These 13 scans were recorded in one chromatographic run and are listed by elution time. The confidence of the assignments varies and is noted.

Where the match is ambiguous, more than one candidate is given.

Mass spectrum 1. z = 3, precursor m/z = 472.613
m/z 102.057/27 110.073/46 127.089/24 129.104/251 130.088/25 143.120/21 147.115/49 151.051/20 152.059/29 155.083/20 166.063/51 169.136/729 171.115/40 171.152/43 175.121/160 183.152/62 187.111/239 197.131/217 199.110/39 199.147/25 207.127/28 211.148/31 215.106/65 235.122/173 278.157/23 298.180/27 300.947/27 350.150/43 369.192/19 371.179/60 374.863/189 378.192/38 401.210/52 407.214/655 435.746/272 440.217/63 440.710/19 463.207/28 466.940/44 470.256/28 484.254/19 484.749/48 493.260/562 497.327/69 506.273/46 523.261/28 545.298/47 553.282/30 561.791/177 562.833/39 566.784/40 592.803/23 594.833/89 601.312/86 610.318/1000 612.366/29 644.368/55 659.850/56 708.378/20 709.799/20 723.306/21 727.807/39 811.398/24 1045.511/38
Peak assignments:
147.115,y1
545.298,y9++
594.833,y10++
644.368,y11++
130.088,y1-NH3
211.148,b2-NH3
First choice: KVVAETLRPM[Oxidation]QK
Estimated confidence: good, 90%
Modifications: oxidation on M10 | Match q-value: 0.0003

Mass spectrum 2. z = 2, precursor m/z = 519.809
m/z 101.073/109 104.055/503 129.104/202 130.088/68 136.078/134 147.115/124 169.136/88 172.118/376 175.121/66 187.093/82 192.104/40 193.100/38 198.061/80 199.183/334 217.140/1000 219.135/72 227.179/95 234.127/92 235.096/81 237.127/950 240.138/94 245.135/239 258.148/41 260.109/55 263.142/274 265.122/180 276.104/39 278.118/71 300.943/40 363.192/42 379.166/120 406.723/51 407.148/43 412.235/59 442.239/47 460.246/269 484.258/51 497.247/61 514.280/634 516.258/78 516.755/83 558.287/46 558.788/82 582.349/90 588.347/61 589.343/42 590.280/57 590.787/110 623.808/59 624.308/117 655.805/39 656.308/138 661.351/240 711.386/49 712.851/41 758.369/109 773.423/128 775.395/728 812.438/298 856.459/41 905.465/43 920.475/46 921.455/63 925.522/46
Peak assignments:
147.115,y1
412.235,y4
582.349,y6
711.386,y7
812.438,y8
406.723,y8++
925.522,y9
227.179,b2
129.104,y1-H2O
130.088,y1-NH3
258.148,y3-NH3
199.183,a2
First choice: LLTEGIHAGK
Estimated confidence: firm, 99%
Modifications: none | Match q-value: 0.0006
Probable second peptide in the scan: TYNFPQNR/2 at m/z 520.26, with y1 175.121, b2 265.122, b3 379.166, y4 514.280, y5 661.351, y6 775.395

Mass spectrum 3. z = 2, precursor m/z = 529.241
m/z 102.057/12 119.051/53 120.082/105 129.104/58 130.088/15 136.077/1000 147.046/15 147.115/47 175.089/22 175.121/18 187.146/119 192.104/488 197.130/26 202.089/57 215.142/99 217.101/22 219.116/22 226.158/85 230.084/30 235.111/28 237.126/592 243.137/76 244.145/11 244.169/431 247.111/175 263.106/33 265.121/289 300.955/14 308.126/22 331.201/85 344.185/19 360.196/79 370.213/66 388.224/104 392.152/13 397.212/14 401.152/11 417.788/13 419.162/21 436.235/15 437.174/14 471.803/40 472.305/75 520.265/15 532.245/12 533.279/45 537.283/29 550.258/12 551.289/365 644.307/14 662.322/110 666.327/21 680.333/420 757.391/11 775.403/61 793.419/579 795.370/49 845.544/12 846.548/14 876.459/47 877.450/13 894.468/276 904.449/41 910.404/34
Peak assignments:
175.121,y1
436.235,y3
537.283,y4
666.327,y5
795.370,y6
910.404,y7
263.106,b2
392.152,b3
235.111,a2
102.057,immonium E
120.082,immonium F
First choice: FDEETFNR
Estimated confidence: good, 90%
Modifications: none | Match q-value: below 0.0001
Probable second peptide in the scan: YTIEYGSPK/2 at m/z 529.27, with y1 147.115, y2 244.169, b2 265.121, y3 331.201, y4 388.224, y5 551.289, y6 680.333, y7 793.419, y8 894.468

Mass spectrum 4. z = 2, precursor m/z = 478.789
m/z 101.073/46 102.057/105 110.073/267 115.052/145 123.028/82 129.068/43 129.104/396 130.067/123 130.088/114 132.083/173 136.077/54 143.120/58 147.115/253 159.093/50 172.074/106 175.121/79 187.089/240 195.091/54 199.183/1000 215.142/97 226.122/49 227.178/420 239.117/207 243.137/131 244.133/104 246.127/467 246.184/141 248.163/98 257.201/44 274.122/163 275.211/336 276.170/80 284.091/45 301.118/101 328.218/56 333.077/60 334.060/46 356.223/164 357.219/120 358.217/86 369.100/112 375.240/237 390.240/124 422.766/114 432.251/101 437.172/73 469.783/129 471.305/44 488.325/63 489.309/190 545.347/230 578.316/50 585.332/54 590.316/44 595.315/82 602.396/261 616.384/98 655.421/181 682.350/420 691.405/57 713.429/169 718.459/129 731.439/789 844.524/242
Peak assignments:
147.115,y1
248.163,y2
718.459,y6
239.117,b2
130.088,y1-NH3
578.316,b5-H2O
691.405,b6-H2O
469.783,prec-H2O++
110.073,immonium H
First choice: HTPLFITK
Estimated confidence: fair, 80%

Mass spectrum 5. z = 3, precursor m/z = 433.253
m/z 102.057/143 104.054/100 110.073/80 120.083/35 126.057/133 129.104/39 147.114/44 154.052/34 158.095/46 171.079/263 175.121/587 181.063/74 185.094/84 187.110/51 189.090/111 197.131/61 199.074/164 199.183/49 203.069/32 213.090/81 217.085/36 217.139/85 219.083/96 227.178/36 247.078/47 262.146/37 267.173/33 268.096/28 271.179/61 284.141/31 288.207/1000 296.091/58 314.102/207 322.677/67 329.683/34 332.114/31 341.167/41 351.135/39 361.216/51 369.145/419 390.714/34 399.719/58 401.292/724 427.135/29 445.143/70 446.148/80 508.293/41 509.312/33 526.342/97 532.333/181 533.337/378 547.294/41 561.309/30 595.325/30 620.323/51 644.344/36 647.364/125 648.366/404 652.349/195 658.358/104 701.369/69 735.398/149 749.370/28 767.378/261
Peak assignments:
147.114,y1
262.146,y2
361.216,y3
547.294,y4
644.344,y5
322.677,y5++
701.369,y6
526.342,b5
129.104,y1-H2O
509.312,b5-NH3
First choice: KIVNAAGPWVDK
Estimated confidence: good, 90%
Modifications: none | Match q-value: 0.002
Probable second peptide in the scan: ESDMILR/2 at m/z 432.22, with y1 175.121, b2 217.085, y2 288.207, b3 332.114, y3 401.292, y4 532.333, y5 647.364

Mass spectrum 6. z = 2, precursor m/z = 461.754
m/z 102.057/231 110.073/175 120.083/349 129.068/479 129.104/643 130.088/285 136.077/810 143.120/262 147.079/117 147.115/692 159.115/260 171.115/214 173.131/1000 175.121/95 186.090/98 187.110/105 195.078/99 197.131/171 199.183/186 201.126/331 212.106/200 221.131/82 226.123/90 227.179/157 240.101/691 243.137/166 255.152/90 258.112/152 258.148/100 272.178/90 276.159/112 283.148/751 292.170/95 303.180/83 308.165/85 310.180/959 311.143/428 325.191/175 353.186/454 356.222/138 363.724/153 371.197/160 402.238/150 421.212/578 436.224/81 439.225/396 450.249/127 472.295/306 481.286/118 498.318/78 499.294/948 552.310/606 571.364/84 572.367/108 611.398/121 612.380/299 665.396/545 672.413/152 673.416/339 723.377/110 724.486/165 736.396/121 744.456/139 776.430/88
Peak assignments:
147.115,y1
310.180,y2
439.225,y3
552.310,y4
665.396,y5
258.112,b2
371.197,b3
129.104,y1-H2O
130.088,y1-NH3
292.170,y2-H2O
421.212,y3-H2O
776.430,y6-NH3
240.101,b2-H2O
353.186,b3-H2O
102.057,a1
356.222,int LLE
136.077,immonium Y
First choice: EQLLEYK
Estimated confidence: firm, 99%
Modifications: none | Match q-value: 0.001

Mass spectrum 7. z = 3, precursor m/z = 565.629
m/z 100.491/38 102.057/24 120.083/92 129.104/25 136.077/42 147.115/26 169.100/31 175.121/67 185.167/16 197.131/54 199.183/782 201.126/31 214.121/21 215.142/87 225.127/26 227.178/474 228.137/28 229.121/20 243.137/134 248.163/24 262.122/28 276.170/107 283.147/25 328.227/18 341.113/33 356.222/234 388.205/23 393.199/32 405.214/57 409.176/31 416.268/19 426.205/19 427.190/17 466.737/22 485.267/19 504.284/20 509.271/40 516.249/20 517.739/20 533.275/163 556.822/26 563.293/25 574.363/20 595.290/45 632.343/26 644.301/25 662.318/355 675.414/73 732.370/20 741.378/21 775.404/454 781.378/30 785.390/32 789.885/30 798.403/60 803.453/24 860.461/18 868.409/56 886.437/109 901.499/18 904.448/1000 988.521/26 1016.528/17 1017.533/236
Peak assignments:
175.121,y1
504.284,y4
632.343,y5
860.461,y7
988.521,y8
563.293,y9++
741.378,y12++
798.403,y13++
214.121,b2
732.370,y12-H2O++
789.885,y13-NH3++
102.057,immonium E
First choice: VNENLHQEVQELSR
Estimated confidence: good, 90%
Modifications: none | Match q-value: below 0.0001
Probable second peptide in the scan: ILEIEQETR/2 at m/z 565.82, with b2 227.178, y2 276.170, b3 356.222, y3 405.214, y4 533.275, y5 662.318, y6 775.404, y7 904.448, y8 1017.533

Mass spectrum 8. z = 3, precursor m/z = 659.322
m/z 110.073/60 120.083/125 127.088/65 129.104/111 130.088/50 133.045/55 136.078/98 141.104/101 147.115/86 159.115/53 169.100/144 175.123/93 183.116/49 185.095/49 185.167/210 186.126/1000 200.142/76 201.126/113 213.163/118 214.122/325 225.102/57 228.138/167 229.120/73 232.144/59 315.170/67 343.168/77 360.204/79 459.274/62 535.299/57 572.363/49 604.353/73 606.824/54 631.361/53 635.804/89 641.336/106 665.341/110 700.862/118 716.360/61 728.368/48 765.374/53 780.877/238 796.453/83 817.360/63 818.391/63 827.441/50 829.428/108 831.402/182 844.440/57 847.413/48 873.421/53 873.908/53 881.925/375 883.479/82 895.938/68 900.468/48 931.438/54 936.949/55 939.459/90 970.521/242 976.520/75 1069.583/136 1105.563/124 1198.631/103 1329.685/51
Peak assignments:
175.123,y1
232.144,y2
360.204,y3
459.274,y4
572.363,y5
796.453,y7
883.479,y8
970.521,y9
1069.583,y10
535.299,y10++
1198.631,y11
1329.685,y12
665.341,y12++
700.862,y13++
780.877,y14++
831.402,y15++
881.925,y16++
214.122,b2
315.170,b3
873.421,y16-NH3++
186.126,a2
183.116,int VT-H2O
185.167,int LV-CO
200.142,int VQ-CO
201.126,int VT
213.163,int LV
225.102,int SH
228.138,int VQ
229.120,int EV
110.073,immonium H
133.045,immonium C(cam)
First choice: NVTTC[Carbamidomethyl]AMEVSSHSLVQGR
Estimated confidence: good, 90%
Modifications: carbamidomethylation on C5 | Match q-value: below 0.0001

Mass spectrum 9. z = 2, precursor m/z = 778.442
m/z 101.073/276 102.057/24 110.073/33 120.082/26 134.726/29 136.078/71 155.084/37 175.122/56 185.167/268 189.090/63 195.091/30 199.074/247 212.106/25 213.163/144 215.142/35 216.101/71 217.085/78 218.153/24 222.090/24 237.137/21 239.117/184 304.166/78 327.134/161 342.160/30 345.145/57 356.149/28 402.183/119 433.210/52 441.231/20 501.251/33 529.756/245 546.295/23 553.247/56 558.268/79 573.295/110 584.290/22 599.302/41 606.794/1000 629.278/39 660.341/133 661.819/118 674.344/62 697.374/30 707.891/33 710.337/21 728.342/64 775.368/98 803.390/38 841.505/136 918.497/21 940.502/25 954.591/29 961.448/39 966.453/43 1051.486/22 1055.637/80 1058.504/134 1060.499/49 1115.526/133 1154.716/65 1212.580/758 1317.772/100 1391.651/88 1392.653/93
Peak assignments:
175.122,y1
841.505,y7
954.591,y8
1055.637,y9
1154.716,y10
1317.772,y11
239.117,b2
402.183,b3
501.251,b4
584.290,b5-H2O
697.374,b6-H2O
441.231,b8-H2O++
101.073,immonium Q
110.073,immonium H
136.078,immonium Y
First choice: THYVTLPSQIIQR
Estimated confidence: good, 90%
Modifications: none | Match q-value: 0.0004
Probable second peptide in the scan: DTQPGPWDNIEER/2 at m/z 778.86, with b2 217.085, y2 304.166, b3 345.145, y3 433.210, y4 546.295, y5 660.341, y6 775.368, y7 961.448, y8 1058.504, y9 1115.526, y10 1212.580

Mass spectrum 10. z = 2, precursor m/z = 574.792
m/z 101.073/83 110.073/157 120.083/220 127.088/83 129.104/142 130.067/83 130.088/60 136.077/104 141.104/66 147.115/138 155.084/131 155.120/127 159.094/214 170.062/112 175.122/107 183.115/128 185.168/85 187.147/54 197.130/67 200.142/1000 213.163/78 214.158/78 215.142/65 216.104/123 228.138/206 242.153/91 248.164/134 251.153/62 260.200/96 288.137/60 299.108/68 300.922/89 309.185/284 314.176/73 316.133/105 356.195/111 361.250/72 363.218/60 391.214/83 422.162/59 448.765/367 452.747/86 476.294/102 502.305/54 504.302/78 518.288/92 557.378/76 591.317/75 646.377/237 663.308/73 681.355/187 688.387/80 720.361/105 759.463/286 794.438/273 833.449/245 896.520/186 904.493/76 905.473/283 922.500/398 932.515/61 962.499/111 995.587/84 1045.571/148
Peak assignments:
175.122,y1
591.317,y5
720.361,y6
833.449,y7
962.499,y8
316.133,b2
288.137,a2
159.094,immonium W
First choice: WELEDTSLR
Estimated confidence: good, 90%
Modifications: none | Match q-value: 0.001
Probable second peptide in the scan: NIQLYEEIK/2 at m/z 575.32, with y1 147.115, b2 228.138, y2 260.200, b3 356.195, y4 518.288, y5 681.355, y6 794.438, y7 922.500

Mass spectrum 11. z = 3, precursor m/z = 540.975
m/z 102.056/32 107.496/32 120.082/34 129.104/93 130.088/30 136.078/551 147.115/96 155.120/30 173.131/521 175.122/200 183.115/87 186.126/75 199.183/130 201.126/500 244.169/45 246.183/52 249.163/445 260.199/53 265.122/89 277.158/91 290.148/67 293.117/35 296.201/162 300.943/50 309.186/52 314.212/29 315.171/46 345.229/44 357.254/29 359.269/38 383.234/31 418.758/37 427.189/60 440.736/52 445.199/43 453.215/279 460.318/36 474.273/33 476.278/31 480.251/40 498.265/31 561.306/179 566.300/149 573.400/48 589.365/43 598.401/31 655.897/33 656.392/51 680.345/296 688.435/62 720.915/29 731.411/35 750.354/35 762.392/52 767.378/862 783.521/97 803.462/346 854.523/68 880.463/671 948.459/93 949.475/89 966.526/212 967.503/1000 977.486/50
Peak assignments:
147.115,y1
260.199,y2
476.278,y4
589.365,y5
293.117,b2
129.104,y1-H2O
130.088,y1-NH3
655.897,y11-H2O++
656.392,y11-NH3++
720.915,y12-NH3++
265.122,a2
102.056,immonium E
136.078,immonium Y
First choice: YEQIKQELLSEIK
Estimated confidence: good, 90%
Modifications: none | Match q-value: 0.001
Probable second peptide in the scan: ISLSNLYDR/2 at m/z 540.80, with y1 175.122, b2 201.126, y2 290.148, b3 314.212, y3 453.215, y4 566.300, y5 680.345, y6 767.378, y7 880.463, y8 967.503

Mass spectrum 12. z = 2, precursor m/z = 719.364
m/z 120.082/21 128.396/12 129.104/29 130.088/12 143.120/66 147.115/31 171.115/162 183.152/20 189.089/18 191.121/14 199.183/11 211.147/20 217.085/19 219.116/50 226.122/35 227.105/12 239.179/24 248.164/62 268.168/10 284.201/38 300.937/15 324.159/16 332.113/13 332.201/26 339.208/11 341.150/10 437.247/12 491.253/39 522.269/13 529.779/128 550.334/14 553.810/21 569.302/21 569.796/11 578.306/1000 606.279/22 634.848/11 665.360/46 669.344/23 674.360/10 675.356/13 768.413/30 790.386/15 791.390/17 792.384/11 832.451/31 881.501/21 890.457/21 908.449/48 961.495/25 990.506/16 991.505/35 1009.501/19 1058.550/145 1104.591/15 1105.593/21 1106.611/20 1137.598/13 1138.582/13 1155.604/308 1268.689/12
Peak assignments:
147.115,y1
522.269,y4
669.344,y5
768.413,y6
881.501,y7
1106.611,y9
553.810,y9++
217.085,b2
332.113,b3
129.104,y1-H2O
130.088,y1-NH3
189.089,a2
120.082,immonium F
First choice: SEDPQIVFFNNK
Estimated confidence: good, 90%
Modifications: none | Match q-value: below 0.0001
Probable second peptide in the scan: AVIPPELLDNETK/2 at m/z 719.90, with b2 171.115, y2 248.164, b3 284.201, y4 491.253, y5 606.279, y7 832.451, y8 961.495, y9 1058.550, y10 1155.604, y11 1268.689

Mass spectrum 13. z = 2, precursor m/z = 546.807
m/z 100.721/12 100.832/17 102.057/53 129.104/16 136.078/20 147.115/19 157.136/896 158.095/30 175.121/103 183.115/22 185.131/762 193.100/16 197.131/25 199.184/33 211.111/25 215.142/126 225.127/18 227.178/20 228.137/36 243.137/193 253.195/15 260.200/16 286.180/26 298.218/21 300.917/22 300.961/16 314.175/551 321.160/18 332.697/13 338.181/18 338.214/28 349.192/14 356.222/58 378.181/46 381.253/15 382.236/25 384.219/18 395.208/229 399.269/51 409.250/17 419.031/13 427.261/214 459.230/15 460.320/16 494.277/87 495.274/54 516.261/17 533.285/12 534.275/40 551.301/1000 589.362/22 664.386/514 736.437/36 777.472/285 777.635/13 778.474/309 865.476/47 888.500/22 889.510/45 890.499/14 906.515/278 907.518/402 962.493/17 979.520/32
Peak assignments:
147.115,y1
260.200,y2
460.320,y4
589.362,y5
736.437,y6
865.476,y7
979.520,y8
228.137,b2
129.104,y1-H2O
286.180,y5-H2O++
962.493,y8-NH3
211.111,b2-NH3
102.057,immonium E
First choice: LNEFESLIK
Estimated confidence: good, 90%
Modifications: none | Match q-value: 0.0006
Probable second peptide in the scan: ALELIGVGYR/2 at m/z 545.82, with y1 175.121, b2 185.131, b3 314.175, y3 395.208, b4 427.261, y4 494.277, y5 551.301, y6 664.386, y7 777.472, y8 906.515

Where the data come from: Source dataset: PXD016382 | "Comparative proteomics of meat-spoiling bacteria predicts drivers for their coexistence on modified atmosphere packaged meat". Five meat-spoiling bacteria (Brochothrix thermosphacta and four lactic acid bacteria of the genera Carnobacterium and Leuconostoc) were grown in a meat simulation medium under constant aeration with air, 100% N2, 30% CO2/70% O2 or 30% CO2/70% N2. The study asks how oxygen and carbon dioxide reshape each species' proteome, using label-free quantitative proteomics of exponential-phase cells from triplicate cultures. Recorded for this sample: material: bacterial cells; medium: meat simulation medium; time: exponential growth phase. Enzyme used for proteolysis: trypsin. MS/MS on Q Exactive HF-X, fragmentation by HCD.